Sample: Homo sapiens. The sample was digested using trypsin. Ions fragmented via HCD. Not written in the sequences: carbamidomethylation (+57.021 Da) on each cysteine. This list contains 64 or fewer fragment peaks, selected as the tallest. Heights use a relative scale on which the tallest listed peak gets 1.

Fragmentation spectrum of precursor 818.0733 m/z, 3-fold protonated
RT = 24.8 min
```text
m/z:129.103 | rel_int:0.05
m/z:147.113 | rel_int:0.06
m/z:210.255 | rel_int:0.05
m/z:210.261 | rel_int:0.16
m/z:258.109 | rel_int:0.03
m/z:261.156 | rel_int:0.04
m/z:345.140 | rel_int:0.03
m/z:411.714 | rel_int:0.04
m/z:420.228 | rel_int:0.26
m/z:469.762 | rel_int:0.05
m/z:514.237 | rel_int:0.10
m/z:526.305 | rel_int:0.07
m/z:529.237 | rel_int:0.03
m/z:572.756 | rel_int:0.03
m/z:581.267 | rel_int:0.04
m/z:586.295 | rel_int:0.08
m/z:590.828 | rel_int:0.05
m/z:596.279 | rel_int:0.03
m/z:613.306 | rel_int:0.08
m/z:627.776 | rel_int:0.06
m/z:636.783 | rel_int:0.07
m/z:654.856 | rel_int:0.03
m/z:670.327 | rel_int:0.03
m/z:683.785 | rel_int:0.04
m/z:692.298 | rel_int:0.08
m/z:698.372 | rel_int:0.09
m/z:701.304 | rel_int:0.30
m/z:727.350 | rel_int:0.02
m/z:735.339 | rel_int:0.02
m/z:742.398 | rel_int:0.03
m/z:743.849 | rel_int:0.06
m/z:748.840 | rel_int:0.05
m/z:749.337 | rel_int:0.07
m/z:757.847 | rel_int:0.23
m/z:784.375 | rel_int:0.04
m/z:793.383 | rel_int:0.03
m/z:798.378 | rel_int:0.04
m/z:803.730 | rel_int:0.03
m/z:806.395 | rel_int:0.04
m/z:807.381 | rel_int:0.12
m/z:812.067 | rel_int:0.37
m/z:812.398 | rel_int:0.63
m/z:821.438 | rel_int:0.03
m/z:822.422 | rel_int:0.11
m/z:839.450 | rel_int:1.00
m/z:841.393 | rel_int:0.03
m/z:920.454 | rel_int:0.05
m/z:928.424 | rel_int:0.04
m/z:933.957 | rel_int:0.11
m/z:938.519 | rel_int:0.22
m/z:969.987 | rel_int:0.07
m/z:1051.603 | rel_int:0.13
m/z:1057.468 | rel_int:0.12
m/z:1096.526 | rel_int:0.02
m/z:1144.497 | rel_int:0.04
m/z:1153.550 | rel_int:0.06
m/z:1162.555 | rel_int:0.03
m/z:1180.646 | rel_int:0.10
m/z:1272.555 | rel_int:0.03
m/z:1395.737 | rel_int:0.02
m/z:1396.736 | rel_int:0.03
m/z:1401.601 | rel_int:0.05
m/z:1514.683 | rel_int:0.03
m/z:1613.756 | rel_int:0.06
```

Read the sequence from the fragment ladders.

Neutral precursor mass: 2451.198 Da, from m/z 818.0733 at charge 3+.

y ladder as read from the C-terminus, with water plus a proton (19.018) as the base:
y1 147.113: +128.095 = K
y2 261.156: +114.043 = N
y ion 586.295: +325.139 = residues left unassigned
y ion 742.398: +156.103 = R
y ion 839.450: +97.052 = P
y ion 938.519: +99.069 = V
y ion 1051.603: +113.084 = L/I
y ion 1180.646: +129.043 = E
y ion 1395.737: +215.091 = a gap (could be N + T, or Q + S, in either order)
Step from the final y ion to the whole peptide (MH+): 1056.47 = residues left unassigned

b ions: N-terminus first, starting mass one proton (1.007):
b ion 514.237: +513.230 = residues left unassigned
b ion 613.306: +99.069 = V
b ion 670.327: +57.021 = G
b ion 727.350: +57.023 = G
b ion 784.375: +57.025 = G
b ion 841.393: +57.018 = G
b ion 928.424: +87.031 = S
b ion 1057.468: +129.044 = E
b ion 1144.497: +87.029 = S
b ion 1272.555: +128.058 = Q
b ion 1401.601: +129.046 = E
b ion 1514.683: +113.082 = L/I
b ion 1613.756: +99.073 = V

Together the steps give (513.230 Da)VGGGGSESQELVPR(325.139 Da)NK, with each open stretch written as its mass. I and L are not distinguished.

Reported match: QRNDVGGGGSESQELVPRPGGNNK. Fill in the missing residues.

QRND accounts for the 513.230 gap (calc. 513.230).
PGGN accounts for the 325.139 gap (calc. 325.139).
Its calculated mass is 2451.185 Da, and the precursor gives 2451.198.

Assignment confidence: 98%
Annotation: y1 (147.11), y2 (261.16), y6 (586.30), y7 (742.40), y8 (839.45), y8^2 (420.23), y9 (938.52), y9^2 (469.76), y10 (1051.60), y10^2 (526.31), y11 (1180.65), y11^2 (590.83), y12^2 (654.86), y13 (1395.74), y13^2 (698.37), y19^2 (920.45), y20^2 (969.99), b4 (514.24), b5 (613.31), b6 (670.33), b7 (727.35), b8 (784.38), b9 (841.39), b10 (928.42), b11 (1057.47), b11^2 (529.24), b12 (1144.50), b12^2 (572.76), b13 (1272.56), b13^2 (636.78), b14 (1401.60), b14^2 (701.30), b15 (1514.68), b15^2 (757.85), b16 (1613.76), b16^2 (807.38), b18^2 (933.96), b22^2 (1096.53), b23^2 (1153.55), y1-H2O (129.10), y8-NH3 (822.42), y8-NH3^2 (411.71), b5-NH3 (596.28), b13-H2O^2 (627.78), b14-H2O^2 (692.30), b15-H2O^2 (748.84), b15-NH3^2 (749.34), b16-H2O^2 (798.38), parent-H2O^3 (812.07), parent-NH3^3 (812.40), int QE (258.11), int ESQ (345.14), y13 isotope (1396.74)